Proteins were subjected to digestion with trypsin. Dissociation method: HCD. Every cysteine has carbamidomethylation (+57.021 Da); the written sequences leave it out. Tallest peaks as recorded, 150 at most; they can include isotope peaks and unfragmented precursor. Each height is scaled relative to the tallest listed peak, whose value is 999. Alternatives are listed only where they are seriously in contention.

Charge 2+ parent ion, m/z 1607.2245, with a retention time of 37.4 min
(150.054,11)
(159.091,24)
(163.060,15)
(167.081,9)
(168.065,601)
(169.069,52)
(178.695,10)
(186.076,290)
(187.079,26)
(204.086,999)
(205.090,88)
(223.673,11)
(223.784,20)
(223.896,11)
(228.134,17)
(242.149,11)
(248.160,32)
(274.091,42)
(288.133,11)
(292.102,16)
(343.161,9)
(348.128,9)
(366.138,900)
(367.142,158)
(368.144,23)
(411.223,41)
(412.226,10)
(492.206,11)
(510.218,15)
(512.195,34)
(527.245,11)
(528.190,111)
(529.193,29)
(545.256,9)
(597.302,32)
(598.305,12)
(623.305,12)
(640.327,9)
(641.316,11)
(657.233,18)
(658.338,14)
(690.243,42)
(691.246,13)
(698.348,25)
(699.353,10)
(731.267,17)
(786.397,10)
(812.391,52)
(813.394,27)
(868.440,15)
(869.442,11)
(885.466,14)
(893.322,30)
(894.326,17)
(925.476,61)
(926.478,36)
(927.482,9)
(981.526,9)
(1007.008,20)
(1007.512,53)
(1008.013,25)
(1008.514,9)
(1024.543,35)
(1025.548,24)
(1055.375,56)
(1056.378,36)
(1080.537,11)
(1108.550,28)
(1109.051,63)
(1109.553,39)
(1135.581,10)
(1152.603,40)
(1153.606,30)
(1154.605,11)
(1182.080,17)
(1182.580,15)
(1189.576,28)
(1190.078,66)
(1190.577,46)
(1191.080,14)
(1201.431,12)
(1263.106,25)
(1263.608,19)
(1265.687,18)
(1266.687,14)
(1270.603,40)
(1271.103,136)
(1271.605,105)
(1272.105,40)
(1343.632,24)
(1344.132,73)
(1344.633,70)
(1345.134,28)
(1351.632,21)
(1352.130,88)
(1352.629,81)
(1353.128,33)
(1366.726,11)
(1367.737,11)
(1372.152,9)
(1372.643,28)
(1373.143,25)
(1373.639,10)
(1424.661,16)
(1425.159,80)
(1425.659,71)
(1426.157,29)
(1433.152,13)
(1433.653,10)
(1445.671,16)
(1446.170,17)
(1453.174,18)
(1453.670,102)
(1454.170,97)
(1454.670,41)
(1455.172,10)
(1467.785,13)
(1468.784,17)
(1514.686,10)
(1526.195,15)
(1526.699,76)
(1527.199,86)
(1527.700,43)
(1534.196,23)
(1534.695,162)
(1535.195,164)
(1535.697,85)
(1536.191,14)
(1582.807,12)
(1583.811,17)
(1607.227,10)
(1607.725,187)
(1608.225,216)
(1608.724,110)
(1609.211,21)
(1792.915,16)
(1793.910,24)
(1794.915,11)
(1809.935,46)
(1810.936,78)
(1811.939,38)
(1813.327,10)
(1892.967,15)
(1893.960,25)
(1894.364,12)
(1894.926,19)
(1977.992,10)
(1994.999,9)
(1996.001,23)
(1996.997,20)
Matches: {"LNDTTLQVLNTWYTK with an N-glycan of about 1404 Da, composition not settled": 0.90}
Observed mass: 3212.434 Da
Ion assignments: {"248.160": "y2", "411.223": "y3", "597.302": "y4", "698.348": "y5", "812.391": "y6", "925.476": "y7", "1024.543": "y8", "1152.603": "y9", "1265.687": "y10", "1366.726": "y11", "1467.785": "y12", "1582.807": "y13", "228.134": "b2", "658.338": "b6", "885.466": "b8", "1007.512": "y8-NH3", "1135.581": "y9-NH3", "527.245": "b5-H2O", "641.316": "b6-NH3", "868.440": "b8-NH3", "168.065": "oxonium HexNAc-2H2O", "186.076": "oxonium HexNAc-H2O", "204.086": "oxonium HexNAc", "366.138": "oxonium HexHexNAc", "512.195": "oxonium HexHexNAcFuc", "528.190": "oxonium Hex2HexNAc", "1007.008": "Y1++", "1108.550": "Y2++", "1189.576": "Y3++", "1270.603": "Y4++", "1351.632": "Y5++", "1809.935": "Y0", "1607.227": "precursor++", "242.149": "LQ internal", "288.133": "TW internal", "159.091": "immonium W", "169.069": "oxonium HexNAc-2H2O isotope", "187.079": "oxonium HexNAc-H2O isotope", "205.090": "oxonium HexNAc isotope", "367.142": "oxonium HexHexNAc isotope", "368.144": "oxonium HexHexNAc 2nd isotope", "412.226": "y3 isotope", "529.193": "oxonium Hex2HexNAc isotope", "598.305": "y4 isotope", "699.353": "y5 isotope", "813.394": "y6 isotope", "869.442": "b8-NH3 isotope", "926.478": "y7 isotope", "927.482": "y7 2nd isotope", "1008.514": "y8-NH3 isotope", "1025.548": "y8 isotope", "1109.051": "Y2++ isotope", "1109.553": "Y2++ 2nd isotope", "1153.606": "y9 isotope", "1154.605": "y9 2nd isotope", "1190.078": "Y3++ isotope", "1190.577": "Y3++ 2nd isotope", "1191.080": "Y3++ 3rd isotope", "1266.687": "y10 isotope", "1367.737": "y11 isotope", "1468.784": "y12 isotope", "1583.811": "y13 isotope", "1810.936": "Y0 isotope", "1811.939": "Y0 2nd isotope"}